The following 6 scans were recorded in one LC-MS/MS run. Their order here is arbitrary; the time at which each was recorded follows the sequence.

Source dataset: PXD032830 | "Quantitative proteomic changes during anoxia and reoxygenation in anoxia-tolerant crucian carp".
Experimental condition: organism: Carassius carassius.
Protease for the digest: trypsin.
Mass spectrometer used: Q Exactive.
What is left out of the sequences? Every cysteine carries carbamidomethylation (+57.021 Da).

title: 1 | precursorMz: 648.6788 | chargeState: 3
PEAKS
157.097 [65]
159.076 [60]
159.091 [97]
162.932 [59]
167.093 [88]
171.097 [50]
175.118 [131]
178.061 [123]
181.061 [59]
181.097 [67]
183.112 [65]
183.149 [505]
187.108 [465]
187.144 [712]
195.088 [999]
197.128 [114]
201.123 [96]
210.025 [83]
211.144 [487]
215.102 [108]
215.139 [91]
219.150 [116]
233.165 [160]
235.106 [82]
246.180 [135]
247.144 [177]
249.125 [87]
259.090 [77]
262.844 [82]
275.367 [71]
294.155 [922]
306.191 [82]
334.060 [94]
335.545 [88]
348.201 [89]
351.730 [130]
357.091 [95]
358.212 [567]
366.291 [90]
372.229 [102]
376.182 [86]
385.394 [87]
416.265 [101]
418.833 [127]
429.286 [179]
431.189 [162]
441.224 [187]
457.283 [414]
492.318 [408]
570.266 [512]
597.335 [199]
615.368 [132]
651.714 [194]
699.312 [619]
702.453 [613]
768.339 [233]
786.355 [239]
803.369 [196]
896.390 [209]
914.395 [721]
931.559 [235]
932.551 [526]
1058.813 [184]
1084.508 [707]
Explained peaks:
- 195.088: b_2
- 294.155: b_3
- 914.395: b_8
- 1084.508: b_10
- 699.312: b_6
- 702.453: y_6
- 358.212: int PIF
- 570.266: b_5
- 183.149: int PI-28
- 211.144: int PI
- 457.283: y_9-18^2+
- 492.318: y_4
- 931.559: y_9
- 768.339: b_7-18
- 896.390: b_8-18
- 441.224: b_4
- 247.144: int VF
- 246.180: y_2
- 351.730: y_6^2+
- 219.150: int VF-28
- 167.093: a_2
- 259.090: int EE
- 159.076: int GT
Peptide call: GHVFEESQVAGTPIFVVK - almost certain, 99%
tR = 84.4 min

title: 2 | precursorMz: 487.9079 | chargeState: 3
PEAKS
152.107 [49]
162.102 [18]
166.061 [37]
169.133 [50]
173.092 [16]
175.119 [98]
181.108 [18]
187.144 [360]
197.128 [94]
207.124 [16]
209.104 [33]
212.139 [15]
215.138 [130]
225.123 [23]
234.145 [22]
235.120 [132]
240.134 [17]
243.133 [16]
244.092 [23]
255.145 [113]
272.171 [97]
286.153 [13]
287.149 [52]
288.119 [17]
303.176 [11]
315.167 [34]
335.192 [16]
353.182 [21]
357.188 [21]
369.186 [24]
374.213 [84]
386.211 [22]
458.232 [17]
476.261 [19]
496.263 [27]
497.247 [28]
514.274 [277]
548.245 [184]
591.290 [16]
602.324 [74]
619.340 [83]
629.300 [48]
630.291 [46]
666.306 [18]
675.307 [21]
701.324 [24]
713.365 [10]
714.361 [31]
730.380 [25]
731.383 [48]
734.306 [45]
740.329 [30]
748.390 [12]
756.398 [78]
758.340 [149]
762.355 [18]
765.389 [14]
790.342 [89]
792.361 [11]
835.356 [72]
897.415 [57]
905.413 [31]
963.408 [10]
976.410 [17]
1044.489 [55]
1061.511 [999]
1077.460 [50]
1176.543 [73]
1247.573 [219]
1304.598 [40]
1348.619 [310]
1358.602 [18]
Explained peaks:
- 1061.511: y_8
- 187.144: a_2
- 1348.619: y_11
- 514.274: y_4
- 1247.573: y_10
- 548.245: int DFRE
- 758.340: y_6
- 215.138: b_2
- 255.145: y_2-17
- 175.119: y_1
- 272.171: y_2
- 197.128: b_2-18
- 1176.543: y_9
- 897.415: y_7-17
- 1044.489: y_8-17
- 629.300: y_5
- 740.329: y_6-18
- 497.247: y_4-17
- 496.263: y_4-18
- 369.186: y_3-17
- 244.092: int DQ
- 386.211: y_3
- 666.306: y_11-17^2+
- 288.119: int TAD
- 173.092: int TA
- 286.153: int RE
Peptide call: LTADFREDQNPR - almost certain, 99%
tR = 23.4 min

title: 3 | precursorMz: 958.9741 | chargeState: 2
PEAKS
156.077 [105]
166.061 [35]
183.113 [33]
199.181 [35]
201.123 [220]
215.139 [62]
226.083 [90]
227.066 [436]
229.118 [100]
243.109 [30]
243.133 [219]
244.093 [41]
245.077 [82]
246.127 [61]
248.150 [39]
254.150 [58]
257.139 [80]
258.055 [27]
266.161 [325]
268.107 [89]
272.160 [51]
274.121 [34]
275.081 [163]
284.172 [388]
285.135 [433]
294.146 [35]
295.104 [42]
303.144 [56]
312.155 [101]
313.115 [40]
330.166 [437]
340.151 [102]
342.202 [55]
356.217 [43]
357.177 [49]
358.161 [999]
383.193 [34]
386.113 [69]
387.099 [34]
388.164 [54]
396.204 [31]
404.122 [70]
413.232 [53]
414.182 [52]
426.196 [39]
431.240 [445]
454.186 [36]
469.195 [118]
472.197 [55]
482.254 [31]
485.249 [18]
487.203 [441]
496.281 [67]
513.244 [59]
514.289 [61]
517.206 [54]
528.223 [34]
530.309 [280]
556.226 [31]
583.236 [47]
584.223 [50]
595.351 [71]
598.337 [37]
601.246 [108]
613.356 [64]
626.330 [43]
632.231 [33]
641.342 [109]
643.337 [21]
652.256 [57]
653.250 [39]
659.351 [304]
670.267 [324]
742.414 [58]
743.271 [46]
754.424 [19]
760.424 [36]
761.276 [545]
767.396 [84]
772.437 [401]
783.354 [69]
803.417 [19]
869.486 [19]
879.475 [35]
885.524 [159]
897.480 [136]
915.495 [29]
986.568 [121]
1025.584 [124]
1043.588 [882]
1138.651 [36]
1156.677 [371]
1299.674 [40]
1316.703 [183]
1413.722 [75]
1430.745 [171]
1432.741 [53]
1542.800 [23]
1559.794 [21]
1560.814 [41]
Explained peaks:
- 358.161: b_3
- 1043.588: y_9
- 761.276: b_6
- 431.240: y_3
- 487.203: b_4
- 330.166: a_3
- 227.066: b_2-18
- 285.135: int FH
- 772.437: y_6
- 284.172: y_2
- 1156.677: y_10
- 266.161: y_2-18
- 659.351: y_5
- 530.309: y_4
- 201.123: int DL-28
- 243.133: int LE
- 1316.703: y_11
- 1430.745: y_12
- 275.081: int NC
- 885.524: y_7
- 1025.584: y_9-18
- 986.568: y_8
- 469.195: b_4-18
- 641.342: y_5-18
- 601.246: b_5
- 340.151: b_3-18
- 229.118: int DL
- 226.083: int EN-18
- 245.077: b_2
- 257.139: int FH-28
- 1413.722: y_12-17
- 404.122: int ENC
- 386.113: int ENC-18
- 215.139: int TI
- 246.127: int CL-28
- 513.244: int EVFH
- 254.150: int LGT-18
- 342.202: int IEV
- 517.206: int LENC
- 388.164: int NCL
- 413.232: y_3-18
- 272.160: int LGT
- 584.223: b_5-17
- 357.177: int LEN
- 583.236: b_5-18
- 743.271: b_6-18
- 356.217: int IIE
- 244.093: int EN
- 1299.674: y_11-17
- 274.121: int CL
- 1559.794: y_13
- 754.424: y_6-18
Peptide call: [Acetyl]-SDLENCLGTIIEVFHK - almost certain, 99%
tR = 162.6 min

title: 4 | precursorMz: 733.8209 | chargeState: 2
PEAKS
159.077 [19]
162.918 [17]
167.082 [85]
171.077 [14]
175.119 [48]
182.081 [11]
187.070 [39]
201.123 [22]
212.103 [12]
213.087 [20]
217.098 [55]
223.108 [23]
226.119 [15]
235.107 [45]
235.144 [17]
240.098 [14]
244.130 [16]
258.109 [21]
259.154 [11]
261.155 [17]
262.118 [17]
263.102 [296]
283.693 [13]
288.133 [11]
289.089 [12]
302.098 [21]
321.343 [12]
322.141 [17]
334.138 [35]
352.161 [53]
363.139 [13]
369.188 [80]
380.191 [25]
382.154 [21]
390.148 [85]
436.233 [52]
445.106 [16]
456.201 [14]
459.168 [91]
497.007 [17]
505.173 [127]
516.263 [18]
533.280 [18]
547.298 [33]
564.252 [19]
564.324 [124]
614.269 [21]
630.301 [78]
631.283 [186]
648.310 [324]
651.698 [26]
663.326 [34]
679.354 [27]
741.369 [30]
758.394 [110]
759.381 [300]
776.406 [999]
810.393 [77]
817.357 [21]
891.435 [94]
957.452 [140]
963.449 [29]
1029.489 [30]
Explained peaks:
- 776.406: y_6
- 759.381: y_6-17
- 263.102: int FD
- 505.173: b_4
- 564.324: y_4
- 758.394: y_6-18
- 891.435: y_7
- 390.148: b_3
- 369.188: int PDR
- 630.301: int PDRFN
- 235.107: int FD-28
- 187.070: int DA
- 334.138: int FDA
- 547.298: y_4-17
- 679.354: y_5
- 380.191: y_6-17^2+
- 302.098: int DAD
- 213.087: int DP
- 159.077: int DA-28
- 261.155: y_2
- 262.118: int FN
- 244.130: y_2-17
Peptide call: [Gln->pyro-Glu]-QMFDADPDRFNK - almost certain, 99%
tR = 76.1 min

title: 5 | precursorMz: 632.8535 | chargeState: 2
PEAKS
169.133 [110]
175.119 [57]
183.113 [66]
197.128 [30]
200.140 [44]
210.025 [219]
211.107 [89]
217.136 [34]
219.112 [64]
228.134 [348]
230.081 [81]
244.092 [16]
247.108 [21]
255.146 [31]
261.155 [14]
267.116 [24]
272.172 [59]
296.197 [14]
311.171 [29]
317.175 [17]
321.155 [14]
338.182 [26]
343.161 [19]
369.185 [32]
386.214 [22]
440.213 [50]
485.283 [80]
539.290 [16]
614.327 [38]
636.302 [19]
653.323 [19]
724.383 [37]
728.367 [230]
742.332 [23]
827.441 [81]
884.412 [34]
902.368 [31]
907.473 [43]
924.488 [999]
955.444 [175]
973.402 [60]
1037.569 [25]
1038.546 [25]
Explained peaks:
- 924.488: y_8
- 228.134: b_2
- 728.367: y_6
- 169.133: int PV-28
- 211.107: b_2-17
- 827.441: y_7
- 485.283: y_4
- 272.172: y_2
- 175.119: y_1
- 440.213: int PVNE
- 200.140: a_2
- 614.327: y_5
- 369.185: y_3-17
- 255.146: y_2-17
- 197.128: int PV
- 311.171: int PVN
- 1037.569: y_9
- 386.214: y_3
- 343.161: int VNE
- 653.323: int PVNEVN
- 244.092: int NE
Peptide call: LNIPVNEVNPR - almost certain, 99%
tR = 56.2 min

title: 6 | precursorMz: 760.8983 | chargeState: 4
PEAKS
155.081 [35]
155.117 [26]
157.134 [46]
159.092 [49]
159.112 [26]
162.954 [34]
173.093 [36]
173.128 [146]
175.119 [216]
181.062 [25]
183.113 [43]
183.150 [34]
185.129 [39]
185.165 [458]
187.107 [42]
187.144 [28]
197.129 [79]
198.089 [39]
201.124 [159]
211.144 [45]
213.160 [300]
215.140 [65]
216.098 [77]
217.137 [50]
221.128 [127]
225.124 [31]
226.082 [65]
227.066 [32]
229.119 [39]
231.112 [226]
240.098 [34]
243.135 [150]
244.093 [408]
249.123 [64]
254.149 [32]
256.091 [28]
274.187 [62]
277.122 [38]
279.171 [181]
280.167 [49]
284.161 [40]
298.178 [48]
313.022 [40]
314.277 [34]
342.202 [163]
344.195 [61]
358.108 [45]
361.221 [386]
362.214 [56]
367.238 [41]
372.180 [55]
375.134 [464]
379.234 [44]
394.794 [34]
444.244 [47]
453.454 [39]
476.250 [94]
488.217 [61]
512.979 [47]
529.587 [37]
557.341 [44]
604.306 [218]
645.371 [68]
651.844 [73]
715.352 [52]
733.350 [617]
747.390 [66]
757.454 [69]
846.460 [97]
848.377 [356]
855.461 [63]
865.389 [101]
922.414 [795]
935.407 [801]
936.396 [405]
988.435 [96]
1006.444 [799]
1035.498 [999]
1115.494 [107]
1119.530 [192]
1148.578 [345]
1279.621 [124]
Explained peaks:
- 935.407: y_8
- 1006.444: y_9
- 733.350: y_6
- 185.165: a_2
- 244.093: int QD
- 361.221: y_3
- 848.377: y_7
- 213.160: b_2
- 231.112: int FT-18
- 604.306: y_5
- 175.119: y_1
- 1119.530: y_10
- 342.202: b_3
- 201.124: int IS
- 243.135: int LE
- 173.128: int IS-28
- 221.128: int FT-28
- 846.460: b_7
- 988.435: y_9-18
- 476.250: y_4
- 216.098: int QD-28
- 747.390: b_6
- 215.140: int LE-28
- 249.123: int FT
- 274.187: y_2
- 344.195: y_3-17
- 444.244: int KSDI
- 157.134: int AL-28
- 183.113: int IS-18
- 187.107: int SV
- 229.119: int DI
- 185.129: int AL
- 173.093: int TA
- 155.081: int TA-18
- 225.124: int LE-18
- 159.112: int SV-28
Peptide call: VLELEYVKSDIISLFTALASDEQDSVR - almost certain, 99%
tR = 165.9 min